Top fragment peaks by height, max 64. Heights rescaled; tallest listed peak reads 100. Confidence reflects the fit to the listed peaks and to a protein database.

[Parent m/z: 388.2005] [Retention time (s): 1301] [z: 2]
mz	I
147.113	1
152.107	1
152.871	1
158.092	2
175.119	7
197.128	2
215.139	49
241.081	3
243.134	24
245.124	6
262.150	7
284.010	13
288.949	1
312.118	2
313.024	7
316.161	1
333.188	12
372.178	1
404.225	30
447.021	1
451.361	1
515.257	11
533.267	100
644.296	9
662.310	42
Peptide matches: {"LEEAASR": 0.50, "IEEAASR": 0.50}
Mass alone cannot separate the I and L versions.
Measured neutral mass: 774.386 Da
Fragment ions for the first candidate: y_1-NH3 (158.09), y_1 (175.12), a_2 (215.14), b_2 (243.13), y_2-NH3 (245.12), y_2 (262.15), y_3-NH3 (316.16), y_3 (333.19), b_3 (372.18), y_4 (404.23), y_5-H2O (515.26), y_5 (533.27), y_6-H2O (644.30), y_6 (662.31)

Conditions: Origin (species): Homo sapiens. The digestion used trypsin. The method of fragmentation was HCD.